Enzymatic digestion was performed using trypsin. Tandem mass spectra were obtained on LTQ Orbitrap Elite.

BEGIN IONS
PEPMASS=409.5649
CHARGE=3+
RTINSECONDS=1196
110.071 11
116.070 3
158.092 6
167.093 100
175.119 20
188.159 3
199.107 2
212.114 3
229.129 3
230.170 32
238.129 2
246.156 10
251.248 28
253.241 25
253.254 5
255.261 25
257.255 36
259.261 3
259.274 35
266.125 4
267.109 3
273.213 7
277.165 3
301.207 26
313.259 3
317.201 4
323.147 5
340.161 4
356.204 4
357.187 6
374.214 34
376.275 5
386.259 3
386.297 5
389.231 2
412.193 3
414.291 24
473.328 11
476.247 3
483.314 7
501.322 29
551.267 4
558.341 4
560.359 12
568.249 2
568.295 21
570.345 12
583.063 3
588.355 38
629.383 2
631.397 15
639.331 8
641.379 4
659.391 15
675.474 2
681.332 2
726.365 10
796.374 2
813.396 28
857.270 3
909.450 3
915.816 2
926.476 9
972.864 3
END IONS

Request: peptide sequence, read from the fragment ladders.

With m/z 409.5649 and charge 3+, the precursor has a neutral mass of 1225.673 Da.

Beginning at water plus a proton (19.018), read the y ions from the C-terminus:
y1 175.119: +156.101 = R
y2 246.156: +71.037 = A
y3 374.214: +128.058 = Q
y4 568.295: +194.081 = H(+57.02)
y5 639.331: +71.036 = A
y6 726.365: +87.034 = S
y7 813.396: +87.031 = S
y8 926.476: +113.080 = L/I
Interval from the last y ion to the full peptide (MH+): 300.20 = A with the terminal +229.16

b series from the N-terminal end, starting value H+ (1.007):
b1 301.207: +300.200 = A with the terminal +229.16
b2 414.291: +113.084 = L/I
b3 501.322: +87.031 = S
b4 588.355: +87.033 = S
b5 659.391: +71.036 = A

The peptide matched here is [TMT6plex]-ALSSAH[Carbamidomethyl]QAR; its mass is calculated as 1225.673 Da. These steps cannot tell L from I.

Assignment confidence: probable
Explained peaks: 588.355 = b4+ | 374.214 = y3+ | 230.170 = whole tag | 501.322 = b3+ | 813.396 = y7+ | 301.207 = b1+ | 414.291 = b2+ | 568.295 = y4+ | 175.119 = y1+ | 631.397 = a5+ | 659.391 = b5+ | 560.359 = a4+ | 570.345 = b4-H2O+ | 110.071 = immonium H | 473.328 = a3+ | 726.365 = y6+ | 246.156 = y2+ | 926.476 = y8+ | 639.331 = y5+ | 483.314 = b3-H2O+ | 273.213 = a1+ | 357.187 = y3-NH3+ | 158.092 = y1-NH3+ | 323.147 = int(H[Carbamidomethyl]Q) | 386.297 = a2+ | 551.267 = y4-NH3+ | 356.204 = y3-H2O+ | 641.379 = b5-H2O+ | 266.125 = int(AH[Carbamidomethyl]) | 229.129 = y2-NH3+ | 909.450 = y8-NH3+ | 796.374 = y7-NH3+ | 238.129 = int(AH[Carbamidomethyl]-CO)